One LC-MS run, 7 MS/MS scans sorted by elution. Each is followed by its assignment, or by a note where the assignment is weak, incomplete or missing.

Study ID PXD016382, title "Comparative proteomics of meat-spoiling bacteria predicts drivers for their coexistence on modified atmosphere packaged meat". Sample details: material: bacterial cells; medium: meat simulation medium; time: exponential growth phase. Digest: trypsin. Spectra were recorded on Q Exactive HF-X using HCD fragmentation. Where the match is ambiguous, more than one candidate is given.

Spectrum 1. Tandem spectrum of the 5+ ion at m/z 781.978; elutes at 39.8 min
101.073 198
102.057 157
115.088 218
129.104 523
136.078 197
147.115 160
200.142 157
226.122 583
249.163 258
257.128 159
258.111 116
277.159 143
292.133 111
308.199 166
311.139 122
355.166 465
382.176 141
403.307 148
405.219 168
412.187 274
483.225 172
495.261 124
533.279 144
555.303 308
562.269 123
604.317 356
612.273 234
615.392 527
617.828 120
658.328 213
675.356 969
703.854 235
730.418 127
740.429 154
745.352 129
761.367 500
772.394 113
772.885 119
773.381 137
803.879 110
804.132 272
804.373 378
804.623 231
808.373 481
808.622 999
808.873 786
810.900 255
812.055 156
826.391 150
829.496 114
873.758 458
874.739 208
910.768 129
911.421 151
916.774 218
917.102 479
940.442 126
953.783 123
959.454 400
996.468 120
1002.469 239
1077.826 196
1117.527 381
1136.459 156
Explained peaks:
  101.073 immonium Q
  102.057 immonium E
  129.104 y1-H2O
  136.078 immonium Y
  147.115 y1
  249.163 a2
  258.111 EGA internal
  277.159 b2
  308.199 y5 2+
  355.166 PQE internal
  403.307 y3
  405.219 b3
  412.187 PQEG internal
  483.225 PQEGA internal
  533.279 b4
  604.317 b5
  612.273 PQEGAE internal
  615.392 y5
  617.828 y10 2+
  658.328 b6-NH3
  675.356 b6
  703.854 y12 2+
  730.418 y6
  745.352 y20 3+
  761.367 y13 2+
  810.900 y14 2+
  829.496 y7
  873.758 y24 3+
  916.774 y25 3+
  917.102 y25 3+ isotope
  940.442 y26 3+
  959.454 y27 3+
  1002.469 y28 3+
  1117.527 y20 2+
Peptide: LYQQAAPQEGAEGEAKPADDNTVDGDFEEVDPDKKK via the M+1 peak (high)
Precursor neutral mass: 3904.854 Da (M+1 peak)

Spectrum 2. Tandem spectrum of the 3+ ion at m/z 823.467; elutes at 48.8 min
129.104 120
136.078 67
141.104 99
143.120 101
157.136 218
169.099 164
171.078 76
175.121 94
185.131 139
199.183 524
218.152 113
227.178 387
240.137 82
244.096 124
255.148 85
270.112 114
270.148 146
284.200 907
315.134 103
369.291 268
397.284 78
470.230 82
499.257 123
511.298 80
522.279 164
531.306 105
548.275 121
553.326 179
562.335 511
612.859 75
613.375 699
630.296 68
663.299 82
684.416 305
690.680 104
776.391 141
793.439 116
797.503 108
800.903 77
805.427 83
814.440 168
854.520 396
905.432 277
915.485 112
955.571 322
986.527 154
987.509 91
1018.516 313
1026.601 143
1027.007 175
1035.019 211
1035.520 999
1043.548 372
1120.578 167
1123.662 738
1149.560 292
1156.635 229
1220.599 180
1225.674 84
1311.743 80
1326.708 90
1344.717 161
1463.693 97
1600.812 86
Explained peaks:
  129.104 y1-H2O
  218.152 y2
  240.137 b2-H2O
  270.148 TPA internal
  522.279 b10 2+
  553.326 y12-H2O 2+
  562.335 y12 2+
  612.859 y13 2+
  613.375 y6
  684.416 y7
  797.503 y8
  814.440 b7
  854.520 y9
  915.485 b8
  955.571 y10
  986.527 b9
  1026.601 y11
  1043.548 b10
  1123.662 y12
  1156.635 b11
  1311.743 y14
  1326.708 b13-H2O
  1344.717 b13
Peptide: KELTDQVTAGISTPATGLAPQGLAK via the M+1 peak (high)
Precursor neutral mass: 2467.379 Da (M+1 peak)

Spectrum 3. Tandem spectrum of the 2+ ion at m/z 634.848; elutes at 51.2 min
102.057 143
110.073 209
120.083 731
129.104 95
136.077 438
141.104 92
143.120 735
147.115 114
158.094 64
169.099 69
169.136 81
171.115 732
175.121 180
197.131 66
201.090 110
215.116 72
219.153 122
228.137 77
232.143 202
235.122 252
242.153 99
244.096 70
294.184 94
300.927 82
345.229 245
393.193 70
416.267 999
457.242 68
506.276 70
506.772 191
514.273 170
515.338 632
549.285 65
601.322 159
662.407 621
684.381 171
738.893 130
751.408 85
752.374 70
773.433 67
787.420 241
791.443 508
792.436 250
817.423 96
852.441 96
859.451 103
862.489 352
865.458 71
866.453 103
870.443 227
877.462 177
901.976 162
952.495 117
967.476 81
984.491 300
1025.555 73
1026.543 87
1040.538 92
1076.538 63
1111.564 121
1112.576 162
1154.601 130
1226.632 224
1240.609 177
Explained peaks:
  102.057 immonium E
  120.083 immonium F
  129.104 y1-H2O
  136.077 immonium Y
  143.120 a2
  147.115 y1
  171.115 b2
  228.137 GIG internal
  244.096 GEG internal
  294.184 y2
  514.273 y4
  549.285 y10 2+
  684.381 y6
  852.441 y8-H2O
  870.443 y8
  967.476 y9-NH3
  984.491 y9
  1154.601 y11
Peptide: LGINGEGIGYFK via the M+1 peak (high)
Precursor neutral mass: 1267.681 Da (M+1 peak)

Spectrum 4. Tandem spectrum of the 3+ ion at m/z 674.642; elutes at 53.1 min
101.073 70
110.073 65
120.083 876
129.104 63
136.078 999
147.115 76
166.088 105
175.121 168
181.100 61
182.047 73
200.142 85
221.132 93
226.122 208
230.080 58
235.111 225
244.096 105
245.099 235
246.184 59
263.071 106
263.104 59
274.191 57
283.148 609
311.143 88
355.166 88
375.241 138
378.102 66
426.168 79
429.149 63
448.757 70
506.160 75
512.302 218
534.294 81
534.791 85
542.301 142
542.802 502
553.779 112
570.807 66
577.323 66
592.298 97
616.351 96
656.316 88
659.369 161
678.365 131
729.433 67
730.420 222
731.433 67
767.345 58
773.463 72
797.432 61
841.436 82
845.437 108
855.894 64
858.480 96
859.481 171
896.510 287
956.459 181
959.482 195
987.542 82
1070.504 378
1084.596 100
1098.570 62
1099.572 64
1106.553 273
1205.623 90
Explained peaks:
  101.073 immonium Q
  110.073 immonium H
  120.083 immonium F
  136.078 immonium Y
  175.121 y1
  230.080 ND internal
  235.111 FD-CO internal
  244.096 DQ internal
  263.071 DM(+15.99) internal
  263.104 FD internal
  274.191 y2
  283.148 a2
  311.143 b2
  375.241 y3
  378.102 DM(+15.99)D internal
  426.168 b3
  506.160 DM(+15.99)DQ internal
  512.302 y4
  553.779 y9 2+
  659.369 y5
  845.437 y7
  855.894 y14 2+
  959.482 y8
  1106.553 y9
  1205.623 y10
Peptide: YFDM(+15.99)DQVFNDAFHTVR via the M+1 peak (high)
Precursor neutral mass: 2020.904 Da (M+1 peak)

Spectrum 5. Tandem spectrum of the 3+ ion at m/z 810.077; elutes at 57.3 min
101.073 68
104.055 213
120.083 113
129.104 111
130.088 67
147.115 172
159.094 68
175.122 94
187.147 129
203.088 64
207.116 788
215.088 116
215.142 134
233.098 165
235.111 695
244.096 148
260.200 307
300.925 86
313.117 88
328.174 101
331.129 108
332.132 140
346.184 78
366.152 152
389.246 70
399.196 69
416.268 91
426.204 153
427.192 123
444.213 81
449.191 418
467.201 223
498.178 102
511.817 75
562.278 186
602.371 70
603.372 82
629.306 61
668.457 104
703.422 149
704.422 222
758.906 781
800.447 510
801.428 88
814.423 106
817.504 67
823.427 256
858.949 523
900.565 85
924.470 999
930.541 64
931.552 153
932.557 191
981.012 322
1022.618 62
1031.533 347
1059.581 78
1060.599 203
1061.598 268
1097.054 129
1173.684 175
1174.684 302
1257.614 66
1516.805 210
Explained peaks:
  104.055 immonium M
  120.083 immonium F
  129.104 y1-H2O
  130.088 y1-NH3
  147.115 y1
  187.147 TI-CO internal
  203.088 MA internal
  207.116 a2
  215.088 MT-H2O internal
  215.142 TI internal
  233.098 MT internal
  235.111 b2
  260.200 y2
  328.174 MTI-H2O internal
  332.132 MAE internal
  346.184 MTI internal
  366.152 b3
  389.246 y3
  449.191 b4-H2O
  467.201 b4
  562.278 b5-H2O
  758.906 y13 2+
  814.423 y14-H2O 2+
  823.427 y14 2+
  858.949 y15 2+
  900.565 y7
  924.470 y16 2+
  981.012 y17 2+
  1031.533 y18 2+
  1097.054 y19 2+
  1516.805 y13
Peptide: SFMTIMAEPSTSEDRELLELK via the M+1 peak (high)
Precursor neutral mass: 2427.209 Da (M+1 peak)

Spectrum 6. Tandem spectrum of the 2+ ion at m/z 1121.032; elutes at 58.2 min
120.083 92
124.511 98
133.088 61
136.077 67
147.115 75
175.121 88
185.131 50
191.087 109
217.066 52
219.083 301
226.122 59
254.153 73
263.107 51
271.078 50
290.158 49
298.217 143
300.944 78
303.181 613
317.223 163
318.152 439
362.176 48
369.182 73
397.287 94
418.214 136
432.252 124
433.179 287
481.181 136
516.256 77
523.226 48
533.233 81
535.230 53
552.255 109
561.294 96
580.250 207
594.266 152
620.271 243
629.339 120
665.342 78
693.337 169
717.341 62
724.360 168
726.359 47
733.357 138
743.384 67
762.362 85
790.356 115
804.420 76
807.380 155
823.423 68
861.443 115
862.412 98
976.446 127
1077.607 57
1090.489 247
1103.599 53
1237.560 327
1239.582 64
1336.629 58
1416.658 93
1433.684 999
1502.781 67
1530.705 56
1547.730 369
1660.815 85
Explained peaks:
  120.083 immonium F
  175.121 y1
  191.087 a2
  219.083 b2
  254.153 b3-CH4SO
  263.107 DF internal
  290.158 a3
  303.181 y2
  318.152 b3
  362.176 VDF internal
  369.182 b4-CH4SO
  418.214 y3
  433.179 b4
  516.256 b5-CH4SO
  533.233 y4
  552.255 a5
  580.250 b5
  620.271 y5
  629.339 b6-CH4SO
  665.342 a6
  693.337 b6
  717.341 y12 2+
  733.357 y6
  743.384 b7-CH4SO
  790.356 b7-NH3
  807.380 b7
  976.446 y8
  1090.489 y9
  1237.560 y10
  1336.629 y11
  1416.658 y12-NH3
  1433.684 y12
  1530.705 y13-NH3
  1547.730 y13
  1660.815 y14
Peptide: M(+15.99)AVDFLNPVFNNELSDDQR via the M+1 peak (high)
Precursor neutral mass: 2240.049 Da (M+1 peak)

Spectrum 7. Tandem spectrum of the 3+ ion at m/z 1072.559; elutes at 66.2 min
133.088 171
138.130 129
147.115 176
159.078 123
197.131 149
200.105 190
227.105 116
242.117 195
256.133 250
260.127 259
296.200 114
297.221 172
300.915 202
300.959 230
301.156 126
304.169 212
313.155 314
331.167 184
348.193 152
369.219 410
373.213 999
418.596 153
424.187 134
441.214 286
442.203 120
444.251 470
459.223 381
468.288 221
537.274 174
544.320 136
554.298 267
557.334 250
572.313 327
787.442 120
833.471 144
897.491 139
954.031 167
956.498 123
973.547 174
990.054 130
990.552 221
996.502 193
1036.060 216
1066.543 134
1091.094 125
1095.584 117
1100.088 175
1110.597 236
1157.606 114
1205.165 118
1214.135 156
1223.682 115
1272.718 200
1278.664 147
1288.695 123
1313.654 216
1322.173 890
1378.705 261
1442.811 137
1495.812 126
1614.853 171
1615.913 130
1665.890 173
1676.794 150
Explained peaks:
  147.115 y1
  159.078 b2
  200.105 AQ internal
  227.105 PE internal
  242.117 b3-H2O
  260.127 b3
  301.156 TAQ internal
  313.155 b4-H2O
  331.167 b4
  373.213 y3
  441.214 b5-H2O
  442.203 b5-NH3
  444.251 y4
  459.223 b5
  554.298 b6-H2O
  557.334 y5
  572.313 b6
  787.442 y7
  833.471 y16 2+
  897.491 y17 2+
  954.031 y18 2+
  973.547 y9
  1066.543 precursor-NH3 3+
  1091.094 y20-NH3 2+
  1110.597 y10
  1214.135 y22 2+
  1223.682 y11
  1278.664 y23 2+
  1313.654 y24-NH3 2+
  1322.173 y24 2+
  1378.705 y25 2+
  1495.812 y14
  1665.890 y16
Peptide: TGTAQISENN(+0.98)QYLQGLSNAIHSVMVLAPEK via the M+1 peak (very low); else TGTAQISEN(+0.98)NQYLQGLSNAIHSVMVLAPEK via the M+1 peak (very low); else TGTAQISENNQ(+0.98)YLQGLSNAIHSVMVLAPEK via the M+1 peak (very low)
Precursor neutral mass: 3214.655 Da (M+1 peak)